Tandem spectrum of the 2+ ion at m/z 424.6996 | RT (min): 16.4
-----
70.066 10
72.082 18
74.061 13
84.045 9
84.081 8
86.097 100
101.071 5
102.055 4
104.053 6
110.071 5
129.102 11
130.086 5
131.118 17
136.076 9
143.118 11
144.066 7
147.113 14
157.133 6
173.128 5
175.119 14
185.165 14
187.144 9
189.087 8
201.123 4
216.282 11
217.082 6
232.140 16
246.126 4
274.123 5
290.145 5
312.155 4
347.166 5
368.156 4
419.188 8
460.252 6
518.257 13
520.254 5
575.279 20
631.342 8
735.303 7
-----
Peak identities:
immonium L/I	86.097
y1	175.119
y2	232.140
a2	246.126
b2	274.123
y3	347.166
y6^2+	368.156
y4	460.252
y5	575.279
y6	735.303
Match: LC(+57.02)DIDGR
Posterior probability: 99%
Also possible: n/a
Explained intensity: 41% | Bonds covered: 6 of 6 | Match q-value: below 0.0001 | Source protein: Kinase/ NEK (QR46_0960, A0A132NY57) | Position in protein: 508-514 | Protein's organism: Giardia duodenalis

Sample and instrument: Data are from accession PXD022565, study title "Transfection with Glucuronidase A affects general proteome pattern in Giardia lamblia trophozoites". Origin (species): Giardia duodenalis assemblage B. Sample details: strain: WBC6; material: trophozoites; genotype: wild type (untransfected); medium: modified TYI-S-33. The enzyme used for digestion was trypsin. Tandem mass spectra were obtained on Q Exactive HF by means of HCD fragmentation.